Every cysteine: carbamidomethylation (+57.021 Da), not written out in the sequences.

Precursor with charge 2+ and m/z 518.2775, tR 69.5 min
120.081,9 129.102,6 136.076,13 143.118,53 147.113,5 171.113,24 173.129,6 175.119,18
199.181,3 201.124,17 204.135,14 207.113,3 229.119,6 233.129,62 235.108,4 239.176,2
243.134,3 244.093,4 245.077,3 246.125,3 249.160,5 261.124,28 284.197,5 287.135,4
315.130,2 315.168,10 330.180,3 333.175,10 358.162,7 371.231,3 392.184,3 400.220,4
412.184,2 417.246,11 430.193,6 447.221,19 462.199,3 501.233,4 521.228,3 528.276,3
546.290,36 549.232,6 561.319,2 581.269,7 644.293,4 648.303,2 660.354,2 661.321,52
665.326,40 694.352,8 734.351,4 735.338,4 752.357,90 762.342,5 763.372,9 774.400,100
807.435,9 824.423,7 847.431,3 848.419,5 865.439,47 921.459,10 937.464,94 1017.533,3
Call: GILSFANEGK
Assignment confidence: firm, 99%
Chemical formula: C46H74N12O15
Calculated mass: 1034.5397 Da
Mass error: +0.8 ppm
Intensity explained: 39%
Backbone bonds with an ion: 7 of 9
Measured neutral mass: 1034.540 Da
Order not fixed by the main ion series: G1-I2, F5-A6
Peak labels: 120.081 immonium F, 129.102 y1-H2O, 143.118 a2, 147.113 y1, 171.113 b2, 204.135 y2, 284.197 b3, 315.130 internal ANE, 315.168 y3-H2O, 333.175 y3, 371.231 b4, 430.193 y4-NH3, 447.221 y4, 462.199 internal FANE, 501.233 y5-NH3, 648.303 y6-NH3, 665.326 y6, 734.351 y7-H2O, 735.338 y7-NH3, 752.357 y7, 847.431 y8-H2O, 848.419 y8-NH3, 865.439 y8

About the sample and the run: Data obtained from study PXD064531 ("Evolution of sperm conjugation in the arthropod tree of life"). The sample: organism: Cuerna striata; material: spermatostyles (pooled from several males); extract: SDS-PAGE gel slice, in-gel tryptic digest; fraction: gel slice 2. Digestion of the proteins employed trypsin. The measurements were made on Orbitrap Fusion Lumos.